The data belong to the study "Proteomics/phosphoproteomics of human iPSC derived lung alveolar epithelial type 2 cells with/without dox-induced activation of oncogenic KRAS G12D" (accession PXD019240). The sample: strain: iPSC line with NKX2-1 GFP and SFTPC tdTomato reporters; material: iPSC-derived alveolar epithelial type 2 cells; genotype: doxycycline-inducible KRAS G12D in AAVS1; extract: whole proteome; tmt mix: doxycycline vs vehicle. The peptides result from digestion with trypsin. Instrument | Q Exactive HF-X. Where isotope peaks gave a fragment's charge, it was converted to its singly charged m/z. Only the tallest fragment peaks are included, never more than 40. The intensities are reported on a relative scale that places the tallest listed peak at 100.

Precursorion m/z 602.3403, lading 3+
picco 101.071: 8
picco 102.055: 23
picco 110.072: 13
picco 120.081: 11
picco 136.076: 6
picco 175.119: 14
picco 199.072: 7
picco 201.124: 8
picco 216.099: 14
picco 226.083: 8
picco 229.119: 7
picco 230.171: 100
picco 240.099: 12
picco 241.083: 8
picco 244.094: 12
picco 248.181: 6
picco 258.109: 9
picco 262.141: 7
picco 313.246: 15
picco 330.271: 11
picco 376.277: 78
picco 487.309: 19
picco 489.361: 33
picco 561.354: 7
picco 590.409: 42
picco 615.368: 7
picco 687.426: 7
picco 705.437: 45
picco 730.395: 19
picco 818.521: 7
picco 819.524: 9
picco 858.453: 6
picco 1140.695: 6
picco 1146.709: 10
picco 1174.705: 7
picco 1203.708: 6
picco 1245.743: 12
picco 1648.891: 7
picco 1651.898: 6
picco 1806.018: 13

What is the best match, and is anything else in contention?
{"NEK[TMT6plex]EQELDTLK[TMT6plex]": "near certain"}

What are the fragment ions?
376.277 → y1
489.361 → y2
590.409 → y3
705.437 → y4
818.521 → y5
244.094 → b2
730.395 → b4
858.453 → b5
687.426 → y4-H2O
226.083 → b2-H2O
216.099 → a2
201.124 → internal LD-CO
229.119 → internal LD
240.099 → internal EQ-H2O
258.109 → internal EQ
487.309 → internal EK[TMT6plex]
615.368 → internal K[TMT6plex]EQ
101.071 → immonium Q
102.055 → immonium E
230.171 → cleaved tag

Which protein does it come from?
DNA topoisomerase 2-alpha (TOP2A, P11388), residues 1149 to 1159.